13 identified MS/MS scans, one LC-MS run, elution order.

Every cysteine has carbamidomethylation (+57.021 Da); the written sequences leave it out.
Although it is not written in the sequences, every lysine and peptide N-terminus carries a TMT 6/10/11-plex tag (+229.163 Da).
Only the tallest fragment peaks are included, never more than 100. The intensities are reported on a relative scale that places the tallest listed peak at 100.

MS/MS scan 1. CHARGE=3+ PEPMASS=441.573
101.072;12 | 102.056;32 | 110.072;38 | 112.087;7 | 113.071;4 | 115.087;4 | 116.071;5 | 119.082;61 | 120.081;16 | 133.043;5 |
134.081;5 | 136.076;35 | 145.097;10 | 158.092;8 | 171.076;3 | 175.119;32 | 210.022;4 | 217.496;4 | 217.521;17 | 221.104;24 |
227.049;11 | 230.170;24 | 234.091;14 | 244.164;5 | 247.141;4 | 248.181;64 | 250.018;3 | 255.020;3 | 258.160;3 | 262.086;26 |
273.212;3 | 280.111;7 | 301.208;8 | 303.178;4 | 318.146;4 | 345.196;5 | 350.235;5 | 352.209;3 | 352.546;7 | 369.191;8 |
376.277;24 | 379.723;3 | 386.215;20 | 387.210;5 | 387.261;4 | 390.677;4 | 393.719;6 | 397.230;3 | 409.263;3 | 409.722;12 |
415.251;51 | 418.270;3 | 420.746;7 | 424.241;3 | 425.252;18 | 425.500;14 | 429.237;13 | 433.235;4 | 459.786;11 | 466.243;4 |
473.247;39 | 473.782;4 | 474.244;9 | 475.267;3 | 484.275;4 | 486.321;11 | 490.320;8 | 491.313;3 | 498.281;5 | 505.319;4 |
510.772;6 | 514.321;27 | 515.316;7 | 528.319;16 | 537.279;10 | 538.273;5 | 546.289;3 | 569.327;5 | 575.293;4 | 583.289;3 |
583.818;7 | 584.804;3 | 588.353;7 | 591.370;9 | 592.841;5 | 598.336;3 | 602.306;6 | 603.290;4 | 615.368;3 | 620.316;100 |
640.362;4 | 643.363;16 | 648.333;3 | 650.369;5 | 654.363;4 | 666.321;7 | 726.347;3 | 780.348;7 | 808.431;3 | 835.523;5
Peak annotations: 175.119 = y1 +R, 303.178 = y2 +Q, 466.243 = y3 +Y, 537.279 = y4 +A, 666.321 = y5 +E, 515.316 = b2 +RE, 258.160 = b2^2, 393.719 = b5^2 +AAE, 429.237 = b6^2 +A, 510.772 = b7^2 +Y, 158.092 = y1-NH3, 498.281 = b2-NH3, 569.327 = b3-NH3, 640.362 = b4-NH3, 101.072 = imm Q, 102.056 = imm E, 112.087 = imm R-NH3, 136.076 = imm Y, 230.170 = intact tag
Leading candidate: REAAEAYQR, good, 90%
Modifications: only the fixed ones
Molecular formula: C53[13C]4H92N17[15N]O18
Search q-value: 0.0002

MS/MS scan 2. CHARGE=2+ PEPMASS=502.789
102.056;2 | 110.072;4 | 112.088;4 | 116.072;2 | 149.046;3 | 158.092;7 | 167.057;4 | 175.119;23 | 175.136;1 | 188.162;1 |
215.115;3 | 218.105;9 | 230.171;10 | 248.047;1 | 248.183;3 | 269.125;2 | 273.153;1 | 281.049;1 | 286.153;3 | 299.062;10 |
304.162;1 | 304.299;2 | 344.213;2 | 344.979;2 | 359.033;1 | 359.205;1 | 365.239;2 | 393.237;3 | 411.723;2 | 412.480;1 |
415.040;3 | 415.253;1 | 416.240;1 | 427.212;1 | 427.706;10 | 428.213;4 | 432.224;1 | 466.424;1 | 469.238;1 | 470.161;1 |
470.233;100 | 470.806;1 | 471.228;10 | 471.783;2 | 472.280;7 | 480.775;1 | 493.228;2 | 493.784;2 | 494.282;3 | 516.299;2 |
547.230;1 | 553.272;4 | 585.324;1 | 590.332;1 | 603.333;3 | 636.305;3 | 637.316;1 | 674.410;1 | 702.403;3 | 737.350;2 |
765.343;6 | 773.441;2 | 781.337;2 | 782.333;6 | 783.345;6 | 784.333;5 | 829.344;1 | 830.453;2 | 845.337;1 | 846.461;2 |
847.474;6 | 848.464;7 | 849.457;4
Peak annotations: 175.119 = y1 +R, 590.332 = y6, 344.213 = b1 +N, 415.253 = b2 +A, 516.299 = b3 +T, 603.333 = b4 +S, 702.403 = b5 +V, 773.441 = b6 +A, 830.453 = b7 +G, 158.092 = y1-NH3, 215.115 = y2-NH3, 286.153 = y3-NH3, 585.324 = b4-H2O, 674.410 = a5, 493.784 = precursor-H2O^2, 494.282 = precursor-NH3^2, 112.088 = imm R-NH3, 230.171 = intact tag
Leading candidate: NATSVAGR, firm, 99%
Modifications: only the fixed ones
Molecular formula: C38[13C]4H74N13[15N]O14
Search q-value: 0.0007

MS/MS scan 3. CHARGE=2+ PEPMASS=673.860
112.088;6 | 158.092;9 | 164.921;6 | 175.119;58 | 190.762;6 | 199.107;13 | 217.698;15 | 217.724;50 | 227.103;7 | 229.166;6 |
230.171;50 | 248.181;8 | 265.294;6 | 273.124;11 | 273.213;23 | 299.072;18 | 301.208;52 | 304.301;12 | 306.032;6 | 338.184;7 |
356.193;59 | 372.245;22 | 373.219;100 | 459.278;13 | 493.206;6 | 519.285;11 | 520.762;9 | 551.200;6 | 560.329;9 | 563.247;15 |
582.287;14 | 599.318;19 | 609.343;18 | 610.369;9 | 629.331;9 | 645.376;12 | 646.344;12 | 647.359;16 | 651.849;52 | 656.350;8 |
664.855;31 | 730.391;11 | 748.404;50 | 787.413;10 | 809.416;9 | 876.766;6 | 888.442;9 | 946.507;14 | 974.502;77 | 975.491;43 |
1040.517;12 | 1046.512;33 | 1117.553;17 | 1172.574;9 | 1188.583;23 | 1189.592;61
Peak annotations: 175.119 = y1 +R, 373.219 = y3 +PT, 599.318 = y5 +PE, 888.442 = y8 +TST, 975.491 = y9 +S, 1046.512 = y10 +A, 301.208 = b1 +A, 372.245 = b2 +A, 459.278 = b3 +S, 560.329 = b4 +T, 647.359 = b5 +S, 748.404 = b6 +T, 974.502 = b8 +PE, 158.092 = y1-NH3, 356.193 = y3-NH3, 582.287 = y5-NH3, 730.391 = b6-H2O, 273.213 = a1, 946.507 = a8, 664.855 = precursor-H2O^2, 199.107 = internal TP, 227.103 = internal PE, 112.088 = imm R-NH3, 230.171 = intact tag
Leading candidate: AASTSTPEPTR, firm, 99%
Modifications: only the fixed ones
Molecular formula: C53[13C]4H96N15[15N]O21
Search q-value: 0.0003

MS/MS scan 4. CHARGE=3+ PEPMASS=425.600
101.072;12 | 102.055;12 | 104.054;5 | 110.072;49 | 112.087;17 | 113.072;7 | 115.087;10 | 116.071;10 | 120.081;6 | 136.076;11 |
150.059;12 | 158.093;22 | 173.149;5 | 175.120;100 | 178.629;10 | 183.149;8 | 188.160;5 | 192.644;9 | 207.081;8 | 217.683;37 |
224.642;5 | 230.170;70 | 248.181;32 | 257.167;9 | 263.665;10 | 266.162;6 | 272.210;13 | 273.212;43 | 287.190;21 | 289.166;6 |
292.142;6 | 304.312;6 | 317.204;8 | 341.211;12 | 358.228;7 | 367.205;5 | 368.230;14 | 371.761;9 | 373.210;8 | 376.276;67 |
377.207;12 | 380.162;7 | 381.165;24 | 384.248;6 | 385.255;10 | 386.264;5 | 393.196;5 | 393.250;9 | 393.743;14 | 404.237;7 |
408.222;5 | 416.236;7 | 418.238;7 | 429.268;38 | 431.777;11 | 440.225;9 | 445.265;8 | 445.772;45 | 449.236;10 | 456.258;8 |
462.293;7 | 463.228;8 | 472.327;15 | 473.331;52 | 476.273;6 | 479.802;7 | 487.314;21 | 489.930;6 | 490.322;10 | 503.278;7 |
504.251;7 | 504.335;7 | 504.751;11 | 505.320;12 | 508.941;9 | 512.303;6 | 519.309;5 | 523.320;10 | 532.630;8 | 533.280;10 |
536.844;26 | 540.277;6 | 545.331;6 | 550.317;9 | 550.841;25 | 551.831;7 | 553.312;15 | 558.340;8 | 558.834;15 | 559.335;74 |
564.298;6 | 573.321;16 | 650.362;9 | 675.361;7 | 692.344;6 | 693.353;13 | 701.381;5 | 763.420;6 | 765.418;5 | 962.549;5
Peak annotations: 175.120 = y1 +R, 385.255 = y3 +PL, 371.761 = y4^2 +K, 479.802 = y6^2 +SE, 317.204 = b1 +S, 404.237 = b2 +S, 533.280 = b3 +E, 445.772 = b4^2 +K, 550.841 = b6^2 +PL, 158.093 = y1-NH3, 368.230 = y3-NH3, 102.055 = imm E, 112.087 = imm R-NH3, 230.170 = intact tag
Leading candidate: SSEKPLR, good, 95%
Modifications: only the fixed ones
Molecular formula: C50[13C]8H101N13[15N]2O16
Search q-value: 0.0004

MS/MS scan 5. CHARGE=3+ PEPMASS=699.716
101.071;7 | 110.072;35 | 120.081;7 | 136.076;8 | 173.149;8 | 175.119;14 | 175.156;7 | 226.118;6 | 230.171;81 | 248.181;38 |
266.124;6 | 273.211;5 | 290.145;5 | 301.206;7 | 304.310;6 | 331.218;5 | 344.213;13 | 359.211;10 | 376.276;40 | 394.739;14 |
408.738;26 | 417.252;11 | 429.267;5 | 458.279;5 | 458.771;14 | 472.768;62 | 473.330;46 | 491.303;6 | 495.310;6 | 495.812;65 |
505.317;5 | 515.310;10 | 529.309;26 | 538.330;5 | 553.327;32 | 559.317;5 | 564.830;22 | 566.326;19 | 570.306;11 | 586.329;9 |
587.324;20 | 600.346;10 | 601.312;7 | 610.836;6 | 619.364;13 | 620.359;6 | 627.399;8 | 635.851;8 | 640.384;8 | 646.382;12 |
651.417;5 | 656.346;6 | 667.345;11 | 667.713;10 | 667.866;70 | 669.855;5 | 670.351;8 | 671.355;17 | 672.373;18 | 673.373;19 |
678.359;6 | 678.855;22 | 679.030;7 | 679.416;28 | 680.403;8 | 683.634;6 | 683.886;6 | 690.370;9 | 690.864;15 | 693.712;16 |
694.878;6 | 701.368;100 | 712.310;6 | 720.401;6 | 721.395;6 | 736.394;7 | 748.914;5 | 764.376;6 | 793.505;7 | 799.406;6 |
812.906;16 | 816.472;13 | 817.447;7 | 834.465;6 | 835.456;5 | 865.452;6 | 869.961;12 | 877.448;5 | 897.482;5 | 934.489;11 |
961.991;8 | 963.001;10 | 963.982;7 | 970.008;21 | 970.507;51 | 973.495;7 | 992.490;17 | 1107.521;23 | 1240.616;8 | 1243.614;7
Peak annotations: 376.276 = y1 +K, 473.330 = y2 +P, 495.812 = y4^2 +CK, 553.327 = y5^2 +D, 610.836 = y6^2 +D, 748.914 = y8^2 +YL, 869.961 = y10^2 +NQ, 359.211 = b1 +E, 601.312 = b3 +NQ, 764.376 = b4 +Y, 877.448 = b5 +L, 992.490 = b6 +D, 1107.521 = b7 +D, 812.906 = b9^2 +CK, 331.218 = a1, 693.712 = precursor-H2O^3, 101.071 = imm Q, 136.076 = imm Y, 230.171 = intact tag
Leading candidate: ENQYLDDCKPK, firm, 99%
Modifications: only the fixed ones
Molecular formula: C83[13C]12H152N19[15N]3O28S
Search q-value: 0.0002

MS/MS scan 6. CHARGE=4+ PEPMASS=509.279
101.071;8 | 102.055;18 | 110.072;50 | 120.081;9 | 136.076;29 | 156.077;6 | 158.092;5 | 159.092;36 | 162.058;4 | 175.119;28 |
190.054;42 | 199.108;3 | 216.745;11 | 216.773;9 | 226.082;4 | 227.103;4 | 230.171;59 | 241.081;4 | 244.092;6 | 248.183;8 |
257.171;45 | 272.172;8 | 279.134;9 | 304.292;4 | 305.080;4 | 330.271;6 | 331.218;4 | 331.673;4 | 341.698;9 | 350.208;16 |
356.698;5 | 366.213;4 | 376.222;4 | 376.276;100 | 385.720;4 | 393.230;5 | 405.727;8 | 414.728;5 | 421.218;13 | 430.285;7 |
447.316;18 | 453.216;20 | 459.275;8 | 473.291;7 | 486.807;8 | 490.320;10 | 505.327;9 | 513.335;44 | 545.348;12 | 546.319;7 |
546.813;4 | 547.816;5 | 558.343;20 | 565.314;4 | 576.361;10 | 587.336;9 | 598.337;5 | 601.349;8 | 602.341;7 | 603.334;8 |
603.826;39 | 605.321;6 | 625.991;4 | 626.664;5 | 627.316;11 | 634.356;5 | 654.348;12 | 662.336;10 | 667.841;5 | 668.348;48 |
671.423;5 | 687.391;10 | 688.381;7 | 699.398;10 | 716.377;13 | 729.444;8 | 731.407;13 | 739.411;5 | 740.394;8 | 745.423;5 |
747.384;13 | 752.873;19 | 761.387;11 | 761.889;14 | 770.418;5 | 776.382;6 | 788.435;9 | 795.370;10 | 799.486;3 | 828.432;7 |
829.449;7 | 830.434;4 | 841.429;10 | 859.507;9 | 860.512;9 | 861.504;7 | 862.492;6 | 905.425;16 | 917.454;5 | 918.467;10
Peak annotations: 376.276 = y1 +K, 513.335 = y2 +H, 257.171 = y2^2, 350.208 = y3^2 +W, 414.728 = y4^2 +E, 393.230 = b1 +Y, 605.321 = b3 +DP, 546.319 = b5^2 +EK, 603.826 = b6^2 +D, 668.348 = b7^2 +E, 761.387 = b8^2 +W, 341.698 = y3-NH3^2, 405.727 = y4-H2O^2, 752.873 = b8-NH3^2, 828.432 = internal PEKDE, 102.055 = imm E, 110.072 = imm H, 136.076 = imm Y, 159.092 = imm W, 230.171 = intact tag, 761.889 = b8^2 iso1
Leading candidate: YDPEKDEWHK, firm, 99%
Modifications: only the fixed ones
Molecular formula: C85[13C]12H143N18[15N]3O26
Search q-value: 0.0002

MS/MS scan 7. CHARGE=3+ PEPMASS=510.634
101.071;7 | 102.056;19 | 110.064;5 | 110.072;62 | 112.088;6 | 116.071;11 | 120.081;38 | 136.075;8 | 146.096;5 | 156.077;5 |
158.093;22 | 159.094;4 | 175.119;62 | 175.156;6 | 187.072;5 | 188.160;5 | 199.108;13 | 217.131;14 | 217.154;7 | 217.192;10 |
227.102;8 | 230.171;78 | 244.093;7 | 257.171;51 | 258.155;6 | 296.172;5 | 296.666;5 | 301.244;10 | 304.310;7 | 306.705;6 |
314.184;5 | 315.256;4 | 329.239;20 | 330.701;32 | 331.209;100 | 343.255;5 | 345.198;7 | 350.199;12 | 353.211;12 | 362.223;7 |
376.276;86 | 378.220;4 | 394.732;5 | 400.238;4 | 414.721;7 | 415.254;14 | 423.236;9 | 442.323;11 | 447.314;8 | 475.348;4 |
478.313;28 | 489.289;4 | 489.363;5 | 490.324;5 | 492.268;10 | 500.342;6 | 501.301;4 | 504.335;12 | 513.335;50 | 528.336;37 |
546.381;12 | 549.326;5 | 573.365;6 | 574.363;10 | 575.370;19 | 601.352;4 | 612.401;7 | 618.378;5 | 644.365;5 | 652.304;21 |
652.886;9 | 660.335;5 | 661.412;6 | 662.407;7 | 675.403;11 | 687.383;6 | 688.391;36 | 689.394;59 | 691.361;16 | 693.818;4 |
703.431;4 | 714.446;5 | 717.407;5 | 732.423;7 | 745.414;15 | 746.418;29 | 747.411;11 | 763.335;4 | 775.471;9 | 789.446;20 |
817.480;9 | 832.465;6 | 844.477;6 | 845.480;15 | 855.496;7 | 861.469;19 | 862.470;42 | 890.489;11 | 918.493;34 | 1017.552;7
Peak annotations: 376.276 = y1 +K, 513.335 = y2 +H, 257.171 = y2^2, 612.401 = y3 +V, 306.705 = y3^2, 855.496 = y6 +GGE, 415.254 = b3 +GGA, 528.336 = b4 +L, 675.403 = b5 +F, 732.423 = b6 +G, 789.446 = b7 +G, 918.493 = b8 +E, 1017.552 = b9 +V, 362.223 = y4-H2O^2, 549.326 = y8-H2O^2, 500.342 = a4, 890.489 = a8, 244.093 = internal GGE, 102.056 = imm E, 110.072 = imm H, 120.081 = imm F, 230.171 = intact tag
Leading candidate: GGALFGGEVHK, firm, 99%
Modifications: only the fixed ones
Molecular formula: C64[13C]8H114N16[15N]2O18
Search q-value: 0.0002

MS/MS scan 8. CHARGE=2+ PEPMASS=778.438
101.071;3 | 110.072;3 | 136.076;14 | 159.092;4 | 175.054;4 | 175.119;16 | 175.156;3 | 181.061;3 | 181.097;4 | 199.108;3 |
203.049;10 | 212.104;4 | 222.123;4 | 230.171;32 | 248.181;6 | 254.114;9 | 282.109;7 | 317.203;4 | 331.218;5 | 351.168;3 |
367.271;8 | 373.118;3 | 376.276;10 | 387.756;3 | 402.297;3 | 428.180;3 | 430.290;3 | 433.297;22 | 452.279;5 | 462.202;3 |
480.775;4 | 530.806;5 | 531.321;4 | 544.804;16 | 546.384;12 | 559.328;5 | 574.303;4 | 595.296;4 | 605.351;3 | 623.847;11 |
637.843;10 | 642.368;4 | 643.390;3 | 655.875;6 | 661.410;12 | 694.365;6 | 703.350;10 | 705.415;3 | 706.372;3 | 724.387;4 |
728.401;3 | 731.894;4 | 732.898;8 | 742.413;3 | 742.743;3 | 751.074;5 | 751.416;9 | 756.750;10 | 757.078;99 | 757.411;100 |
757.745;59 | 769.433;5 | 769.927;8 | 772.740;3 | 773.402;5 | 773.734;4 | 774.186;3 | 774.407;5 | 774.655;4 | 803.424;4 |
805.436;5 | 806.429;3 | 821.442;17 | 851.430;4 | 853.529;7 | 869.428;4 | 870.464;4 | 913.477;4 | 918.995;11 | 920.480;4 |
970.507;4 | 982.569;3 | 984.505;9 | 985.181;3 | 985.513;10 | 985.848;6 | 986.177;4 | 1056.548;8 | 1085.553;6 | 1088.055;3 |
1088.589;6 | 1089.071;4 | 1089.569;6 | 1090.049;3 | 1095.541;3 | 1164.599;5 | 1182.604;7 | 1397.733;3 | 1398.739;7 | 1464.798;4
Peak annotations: 175.119 = y1 +R, 643.390 = y5, 853.529 = y7 +PI, 982.569 = y8 +E, 317.203 = b1 +S, 574.303 = b3 +QE, 703.350 = b4 +E, 913.477 = b6 +PI, 769.433 = precursor-H2O^2, 769.927 = precursor-NH3^2, 101.071 = imm Q, 230.171 = intact tag
Leading candidate: SQEEPIQQLVR, good, 90%
Modifications: only the fixed ones
Molecular formula: C64[13C]4H115N18[15N]O22
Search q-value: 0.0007

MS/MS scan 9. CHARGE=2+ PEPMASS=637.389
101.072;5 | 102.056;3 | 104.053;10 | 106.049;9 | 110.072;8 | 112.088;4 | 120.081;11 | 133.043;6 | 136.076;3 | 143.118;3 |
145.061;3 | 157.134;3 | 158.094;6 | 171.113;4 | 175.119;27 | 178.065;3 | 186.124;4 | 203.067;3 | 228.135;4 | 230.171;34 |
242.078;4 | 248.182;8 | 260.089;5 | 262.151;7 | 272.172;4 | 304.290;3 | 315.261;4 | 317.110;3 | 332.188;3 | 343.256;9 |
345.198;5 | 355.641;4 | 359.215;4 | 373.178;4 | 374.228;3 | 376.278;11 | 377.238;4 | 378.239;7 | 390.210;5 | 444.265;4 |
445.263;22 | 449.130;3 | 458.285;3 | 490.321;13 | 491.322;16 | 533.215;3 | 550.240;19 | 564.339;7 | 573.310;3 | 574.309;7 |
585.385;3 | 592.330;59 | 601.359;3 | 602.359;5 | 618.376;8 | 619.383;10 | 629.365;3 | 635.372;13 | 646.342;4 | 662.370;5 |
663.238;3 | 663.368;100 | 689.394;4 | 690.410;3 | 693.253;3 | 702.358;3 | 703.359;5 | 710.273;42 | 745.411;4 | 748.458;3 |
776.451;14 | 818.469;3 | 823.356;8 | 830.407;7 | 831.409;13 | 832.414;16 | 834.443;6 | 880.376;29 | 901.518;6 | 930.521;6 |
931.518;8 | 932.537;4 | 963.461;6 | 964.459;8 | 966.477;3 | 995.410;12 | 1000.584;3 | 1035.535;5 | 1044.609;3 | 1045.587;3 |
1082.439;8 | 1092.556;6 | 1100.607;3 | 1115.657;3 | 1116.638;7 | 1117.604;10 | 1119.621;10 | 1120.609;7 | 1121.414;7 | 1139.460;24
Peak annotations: 175.119 = y1 +R, 689.394 = y6, 345.198 = y6^2, 931.518 = y8 +LE, 343.256 = b1 +L, 585.385 = b3 +LE, 901.518 = b6 +TTN, 1000.584 = b7 +V, 158.094 = y1-NH3, 315.261 = a1, 102.056 = imm E, 112.088 = imm R-NH3, 230.171 = intact tag
Leading candidate: LLETTNVVR, good, 90%
Modifications: only the fixed ones
Molecular formula: C53[13C]4H101N14[15N]O17
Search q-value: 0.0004

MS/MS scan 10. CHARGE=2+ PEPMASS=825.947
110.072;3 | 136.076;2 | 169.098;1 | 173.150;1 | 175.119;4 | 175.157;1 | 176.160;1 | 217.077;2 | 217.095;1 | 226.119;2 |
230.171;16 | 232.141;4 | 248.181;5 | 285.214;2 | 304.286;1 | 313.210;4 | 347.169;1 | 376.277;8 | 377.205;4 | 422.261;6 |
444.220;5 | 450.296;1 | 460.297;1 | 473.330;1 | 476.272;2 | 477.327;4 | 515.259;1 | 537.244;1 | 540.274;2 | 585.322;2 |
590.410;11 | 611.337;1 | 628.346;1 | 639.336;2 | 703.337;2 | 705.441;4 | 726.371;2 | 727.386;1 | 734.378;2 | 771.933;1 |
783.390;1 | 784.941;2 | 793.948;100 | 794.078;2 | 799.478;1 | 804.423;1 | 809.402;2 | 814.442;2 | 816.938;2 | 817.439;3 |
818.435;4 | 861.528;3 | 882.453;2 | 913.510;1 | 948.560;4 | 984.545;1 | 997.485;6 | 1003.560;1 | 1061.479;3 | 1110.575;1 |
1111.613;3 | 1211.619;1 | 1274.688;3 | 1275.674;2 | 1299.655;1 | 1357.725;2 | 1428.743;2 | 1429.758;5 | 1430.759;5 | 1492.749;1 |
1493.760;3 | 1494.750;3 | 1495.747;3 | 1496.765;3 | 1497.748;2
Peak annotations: 376.277 = y1 +K, 477.327 = y2 +T, 590.410 = y3 +L, 705.441 = y4 +D, 861.528 = y6 +GV, 948.560 = y7 +S, 1111.613 = y8 +Y, 1274.688 = y9 +Y, 377.205 = b1 +M[Oxidation], 540.274 = b2 +Y, 703.337 = b3 +Y, 1061.479 = b7, 460.297 = y2-NH3, 422.261 = y6-H2O^2, 476.272 = b2-CH4SO, 639.336 = b3-CH4SO, 726.371 = b4-CH4SO, 783.390 = b5-CH4SO, 997.485 = b7-CH4SO, 1110.575 = b8-CH4SO, 1211.619 = b9-CH4SO, 793.948 = precursor-CH4SO^2, 816.938 = precursor-H2O^2, 817.439 = precursor-NH3^2, 136.076 = imm Y, 230.171 = intact tag
Leading candidate: M[Oxidation]YYSGVDLTK, firm, 99%
Modifications: oxidation on M1
Molecular formula: C69[13C]8H121N13[15N]2O22S
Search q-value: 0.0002

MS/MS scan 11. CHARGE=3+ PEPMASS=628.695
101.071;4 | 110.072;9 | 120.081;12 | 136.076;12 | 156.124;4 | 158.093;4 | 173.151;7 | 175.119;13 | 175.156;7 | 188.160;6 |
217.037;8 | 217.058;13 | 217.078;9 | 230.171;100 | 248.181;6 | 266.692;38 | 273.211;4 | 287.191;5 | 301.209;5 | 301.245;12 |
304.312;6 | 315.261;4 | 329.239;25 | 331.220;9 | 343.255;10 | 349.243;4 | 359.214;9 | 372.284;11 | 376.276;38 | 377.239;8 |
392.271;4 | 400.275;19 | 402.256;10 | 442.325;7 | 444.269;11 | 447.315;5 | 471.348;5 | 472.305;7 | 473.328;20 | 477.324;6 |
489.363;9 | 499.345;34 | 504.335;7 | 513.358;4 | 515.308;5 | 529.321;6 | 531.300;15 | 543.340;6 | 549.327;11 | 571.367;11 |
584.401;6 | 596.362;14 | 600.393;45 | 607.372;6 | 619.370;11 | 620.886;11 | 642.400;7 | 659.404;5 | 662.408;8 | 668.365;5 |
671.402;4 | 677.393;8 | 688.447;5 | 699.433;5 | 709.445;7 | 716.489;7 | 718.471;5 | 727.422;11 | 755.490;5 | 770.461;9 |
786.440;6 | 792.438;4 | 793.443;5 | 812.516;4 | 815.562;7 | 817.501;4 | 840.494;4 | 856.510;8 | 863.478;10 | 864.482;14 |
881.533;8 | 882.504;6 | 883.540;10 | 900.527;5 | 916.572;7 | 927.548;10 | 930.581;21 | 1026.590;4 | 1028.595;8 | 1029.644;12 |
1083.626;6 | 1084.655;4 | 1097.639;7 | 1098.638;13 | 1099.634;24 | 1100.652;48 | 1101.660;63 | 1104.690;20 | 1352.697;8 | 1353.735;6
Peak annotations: 175.119 = y1 +R, 266.692 = y2^2 +K, 677.393 = y9^2, 792.438 = y11^2 +TE, 301.209 = b1 +A, 402.256 = b2 +T, 531.300 = b3 +E, 727.422 = b5 +PV, 1352.697 = b10, 158.093 = y1-NH3, 793.443 = y4-NH3, 273.211 = a1, 120.081 = imm F, 136.076 = imm Y, 230.171 = intact tag
Leading candidate: ATEPVISFYDKR, good, 90%
Modifications: only the fixed ones
Molecular formula: C81[13C]8H140N18[15N]2O24
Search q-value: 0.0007

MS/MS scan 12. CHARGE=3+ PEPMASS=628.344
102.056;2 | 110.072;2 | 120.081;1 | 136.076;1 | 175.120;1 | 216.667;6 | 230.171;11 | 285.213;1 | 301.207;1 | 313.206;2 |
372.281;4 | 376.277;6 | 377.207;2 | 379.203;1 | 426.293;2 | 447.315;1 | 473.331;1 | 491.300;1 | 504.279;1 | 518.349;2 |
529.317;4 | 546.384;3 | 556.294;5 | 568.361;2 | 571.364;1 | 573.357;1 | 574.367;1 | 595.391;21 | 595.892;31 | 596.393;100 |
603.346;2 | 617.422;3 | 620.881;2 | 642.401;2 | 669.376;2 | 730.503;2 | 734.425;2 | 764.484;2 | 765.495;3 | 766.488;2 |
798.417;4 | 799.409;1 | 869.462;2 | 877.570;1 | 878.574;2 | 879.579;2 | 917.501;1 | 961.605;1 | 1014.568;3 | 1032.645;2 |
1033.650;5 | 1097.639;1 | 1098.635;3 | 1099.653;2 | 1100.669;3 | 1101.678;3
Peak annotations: 175.120 = y1 +R, 504.279 = y4 +ISE, 603.346 = y5 +V, 917.501 = y8 +SNL, 1014.568 = y9 +P, 556.294 = b4, 669.376 = b5 +L, 798.417 = b6 +E, 869.462 = b7 +A, 102.056 = imm E, 230.171 = intact tag
Leading candidate: GPGDLEAPSNLVISER, good, 90%
Modifications: only the fixed ones
Molecular formula: C78[13C]4H136N21[15N]O28
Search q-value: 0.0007
Probable co-eluting peptide: M[Oxidation]IFAGIK, 2+, precursor 627.39. Ions: 376.277 = y1, 546.384 = y3, 617.422 = y4, 764.484 = y5, 877.570 = y6

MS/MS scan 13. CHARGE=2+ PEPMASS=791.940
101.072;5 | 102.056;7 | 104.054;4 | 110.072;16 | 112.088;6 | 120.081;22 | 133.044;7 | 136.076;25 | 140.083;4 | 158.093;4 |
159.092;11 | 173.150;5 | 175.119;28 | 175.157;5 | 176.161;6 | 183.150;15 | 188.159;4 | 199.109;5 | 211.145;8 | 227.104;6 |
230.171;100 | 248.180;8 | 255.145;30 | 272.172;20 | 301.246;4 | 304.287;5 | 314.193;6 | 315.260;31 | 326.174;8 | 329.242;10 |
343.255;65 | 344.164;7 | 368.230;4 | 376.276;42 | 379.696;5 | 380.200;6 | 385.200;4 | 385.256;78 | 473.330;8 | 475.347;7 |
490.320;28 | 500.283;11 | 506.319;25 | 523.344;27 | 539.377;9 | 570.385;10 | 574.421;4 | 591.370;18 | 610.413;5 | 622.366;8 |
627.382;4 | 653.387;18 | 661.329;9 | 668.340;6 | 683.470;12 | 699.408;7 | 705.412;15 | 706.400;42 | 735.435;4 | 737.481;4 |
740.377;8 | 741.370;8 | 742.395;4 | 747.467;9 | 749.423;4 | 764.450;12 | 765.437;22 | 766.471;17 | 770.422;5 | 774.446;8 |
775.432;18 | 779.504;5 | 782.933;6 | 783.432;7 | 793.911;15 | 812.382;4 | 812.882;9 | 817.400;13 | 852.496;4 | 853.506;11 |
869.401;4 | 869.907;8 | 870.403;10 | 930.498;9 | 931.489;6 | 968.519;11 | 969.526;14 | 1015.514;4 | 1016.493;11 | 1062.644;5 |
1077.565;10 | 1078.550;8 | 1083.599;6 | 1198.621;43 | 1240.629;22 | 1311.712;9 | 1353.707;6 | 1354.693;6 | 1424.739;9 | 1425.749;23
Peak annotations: 175.119 = y1 +R, 272.172 = y2 +P, 385.256 = y3 +L, 500.283 = y4 +D, 817.400 = y7 +STE, 930.498 = y8 +L, 1077.565 = y9 +F, 1240.629 = y10 +Y, 343.255 = b1 +L, 506.319 = b2 +Y, 653.387 = b3 +F, 766.471 = b4 +L, 853.506 = b5 +S, 1083.599 = b7 +TE, 1198.621 = b8 +D, 1311.712 = b9 +L, 158.093 = y1-NH3, 255.145 = y2-NH3, 368.230 = y3-NH3, 315.260 = a1, 782.933 = precursor-H2O^2, 783.432 = precursor-NH3^2, 326.174 = internal DLP, 102.056 = imm E, 112.088 = imm R-NH3, 120.081 = imm F, 136.076 = imm Y, 230.171 = intact tag
Leading candidate: LYFLSTEDLPR, firm, 99%
Modifications: only the fixed ones
Molecular formula: C71[13C]4H116N15[15N]O21
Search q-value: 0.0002
Probable co-eluting peptide: VPLAHPEDMDSSDNYAEPLDTIFK, 4+, precursor 791.40. Ions: 376.276 = y1, 523.344 = y2, 539.377 = b3, 610.413 = b4, 737.481 = y4, 1062.644 = y7

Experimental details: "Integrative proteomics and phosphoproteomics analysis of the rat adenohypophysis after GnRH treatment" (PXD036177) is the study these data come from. Origin (species): Rattus norvegicus. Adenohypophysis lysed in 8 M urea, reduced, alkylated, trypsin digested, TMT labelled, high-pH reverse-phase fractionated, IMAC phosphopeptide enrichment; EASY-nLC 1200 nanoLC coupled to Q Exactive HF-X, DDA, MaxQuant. Sample details: material: adenohypophysis; multiplexed conditions: negative control and GnRH (gonadorelin) treated. The digestion used trypsin. Fragmentation type: HCD.